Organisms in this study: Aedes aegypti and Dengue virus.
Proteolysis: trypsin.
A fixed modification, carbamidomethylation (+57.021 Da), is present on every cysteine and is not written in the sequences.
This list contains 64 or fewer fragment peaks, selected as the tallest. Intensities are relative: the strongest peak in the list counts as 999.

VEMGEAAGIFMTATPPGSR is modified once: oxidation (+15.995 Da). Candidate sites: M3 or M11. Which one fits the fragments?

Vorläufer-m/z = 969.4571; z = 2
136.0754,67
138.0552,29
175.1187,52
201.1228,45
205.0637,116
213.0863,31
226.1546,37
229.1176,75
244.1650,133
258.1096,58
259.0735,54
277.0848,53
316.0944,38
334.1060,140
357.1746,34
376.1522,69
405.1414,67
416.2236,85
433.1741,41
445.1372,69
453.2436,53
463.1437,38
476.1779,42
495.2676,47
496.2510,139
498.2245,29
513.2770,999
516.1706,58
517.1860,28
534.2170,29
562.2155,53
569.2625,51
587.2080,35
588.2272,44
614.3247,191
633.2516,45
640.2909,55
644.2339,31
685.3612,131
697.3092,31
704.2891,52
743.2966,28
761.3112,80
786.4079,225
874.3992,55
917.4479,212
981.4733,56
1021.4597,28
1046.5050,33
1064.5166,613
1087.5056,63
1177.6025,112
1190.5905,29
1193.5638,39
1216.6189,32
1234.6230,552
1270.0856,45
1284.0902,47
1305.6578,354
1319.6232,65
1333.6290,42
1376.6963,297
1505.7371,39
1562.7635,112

Ion evidence (y10 at 1064.5166, y12 at 1234.6230 and y13 at 1305.6578) fits M3, not M11. The residue carrying it is M3: VEM[+15.9949]GEAAGIFMTATPPGSR.

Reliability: 99%
Peak assignments: y1 175.1187, y4 416.2236, y5 513.2770, y6 614.3247, y7 685.3612, y8 786.4079, y9 917.4479, y10 1064.5166, y11 1177.6025, y12 1234.6230, y13 1305.6578, y14 1376.6963, y15 1505.7371, y16 1562.7635, b2 229.1176, b3 376.1522, b4 433.1741, b5 562.2155, b6 633.2516, b7 704.2891, b8 761.3112, b9 874.3992, b10 1021.4597, y5-18 495.2676, y5-17 496.2510, y10-18 1046.5050, y12-18 1216.6189, b7-64 640.2909, b8-64 697.3092, b8-18 743.2966, a2 201.1228, internal M[+15.9949]G 205.0637, internal GEA 258.1096, internal EM[+15.9949]-18 259.0735, internal EM[+15.9949] 277.0848, internal EM[+15.9949]G-18 316.0944, internal EM[+15.9949]G 334.1060, internal M[+15.9949]GEA 405.1414